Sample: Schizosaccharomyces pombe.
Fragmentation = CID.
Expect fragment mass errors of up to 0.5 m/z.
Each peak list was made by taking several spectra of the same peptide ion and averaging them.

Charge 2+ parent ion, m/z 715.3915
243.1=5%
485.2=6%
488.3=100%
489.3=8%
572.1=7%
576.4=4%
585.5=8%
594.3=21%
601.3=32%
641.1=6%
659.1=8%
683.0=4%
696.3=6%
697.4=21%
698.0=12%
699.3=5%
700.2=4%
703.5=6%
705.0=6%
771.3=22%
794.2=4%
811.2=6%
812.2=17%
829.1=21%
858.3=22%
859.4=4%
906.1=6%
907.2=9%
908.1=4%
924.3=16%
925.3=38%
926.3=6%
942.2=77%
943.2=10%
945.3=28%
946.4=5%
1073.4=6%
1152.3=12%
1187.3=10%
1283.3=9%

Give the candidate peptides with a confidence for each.
LKKDSQELAQNR, confident, 99%

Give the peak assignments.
{"485.2": "b4", "488.3": "y4", "489.3": "y4 iso1", "572.1": "b5", "601.3": "y5", "659.1": "y11²⁺", "811.2": "b7-H2O", "812.2": "b7-NH3", "829.1": "b7", "858.3": "y7", "859.4": "y7 iso1", "924.3": "b8-H2O", "925.3": "b8-NH3", "926.3": "b8-NH3 iso1", "942.2": "b8", "943.2": "b8 iso1", "945.3": "y8", "946.4": "y8 iso1"}